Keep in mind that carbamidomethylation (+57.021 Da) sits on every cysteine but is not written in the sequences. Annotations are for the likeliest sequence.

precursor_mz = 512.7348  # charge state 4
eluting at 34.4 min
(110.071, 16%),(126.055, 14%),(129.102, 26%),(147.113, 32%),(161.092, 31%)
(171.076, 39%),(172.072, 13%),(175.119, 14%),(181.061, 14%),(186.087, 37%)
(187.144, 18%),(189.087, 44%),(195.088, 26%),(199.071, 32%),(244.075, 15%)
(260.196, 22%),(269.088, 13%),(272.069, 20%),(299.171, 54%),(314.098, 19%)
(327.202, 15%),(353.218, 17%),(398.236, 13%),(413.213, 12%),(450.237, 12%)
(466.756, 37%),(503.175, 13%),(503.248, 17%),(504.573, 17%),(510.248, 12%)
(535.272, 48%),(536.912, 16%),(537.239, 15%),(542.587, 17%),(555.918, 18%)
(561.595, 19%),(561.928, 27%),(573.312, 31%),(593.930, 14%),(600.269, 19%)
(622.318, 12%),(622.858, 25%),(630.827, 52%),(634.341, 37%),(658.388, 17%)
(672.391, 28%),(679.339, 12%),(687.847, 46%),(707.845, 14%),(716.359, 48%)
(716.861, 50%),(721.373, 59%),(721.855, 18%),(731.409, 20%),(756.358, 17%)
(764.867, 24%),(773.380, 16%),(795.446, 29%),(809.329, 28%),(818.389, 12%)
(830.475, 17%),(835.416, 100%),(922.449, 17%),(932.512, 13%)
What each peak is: y11++ (630.827), y13++ isotope (716.861), y13++ (716.359), y12++ (687.847), a2 (189.087), y8++ (466.756), y1 (147.113), b2-H2O (199.071), y10++ (573.312), y7 (795.446), y1-H2O (129.102), y14-NH3++ (764.867), y2 (260.196), b3-H2O (314.098), y6 (658.388), y14++ (773.380), H immonium (110.071), y13-NH3++ (707.845), b5 (503.175), y8 (932.512), y11-NH3++ (622.318), y12-NH3++ (679.339)
Interpretation: ESDGNNGNDNVHHNNAVIK 0.99
Elemental formula: C81H126N30O33 | Theoretical neutral mass: 2046.9104 Da | Matched intensity: 38% | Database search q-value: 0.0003 | Protein: Transcriptional activator of sulfur metabolism MET4 (MET4, P32389) | Organism: Saccharomyces cerevisiae | Order taken from the database: E1-N5, N10-V11, N14-V17

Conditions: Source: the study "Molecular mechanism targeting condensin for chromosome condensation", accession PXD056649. Sample origin: Saccharomyces cerevisiae. The sample: material: recombinant full-length Sgo1 with condensin holo-complex; treatment: BS3 crosslinking; extract: gel band, GluC then trypsin digest. Cleaved with trypsin. Measured on Orbitrap Fusion Lumos.